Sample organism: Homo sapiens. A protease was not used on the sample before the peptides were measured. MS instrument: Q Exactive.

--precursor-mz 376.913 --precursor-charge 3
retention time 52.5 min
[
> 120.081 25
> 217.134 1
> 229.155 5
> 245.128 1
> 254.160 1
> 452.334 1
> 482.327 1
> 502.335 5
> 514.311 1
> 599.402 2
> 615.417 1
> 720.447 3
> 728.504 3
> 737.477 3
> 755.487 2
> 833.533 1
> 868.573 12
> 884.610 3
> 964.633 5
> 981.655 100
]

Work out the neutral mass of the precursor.
1127.717 Da, the result of (m/z minus 1.00728) times 3.

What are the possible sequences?
FPRLLTRIL
Estimated confidence: near certain
Other contenders: none

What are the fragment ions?
120.08 -> imm. F; 217.13 -> a2; 245.13 -> b2; 254.16 -> internal-PR; 482.33 -> y8-18^2; 502.34 -> y4; 514.31 -> b4; 615.42 -> y5; 728.50 -> y6; 737.48 -> internal-PRLLTR; 884.61 -> y7; 964.63 -> y8-17; 981.66 -> y8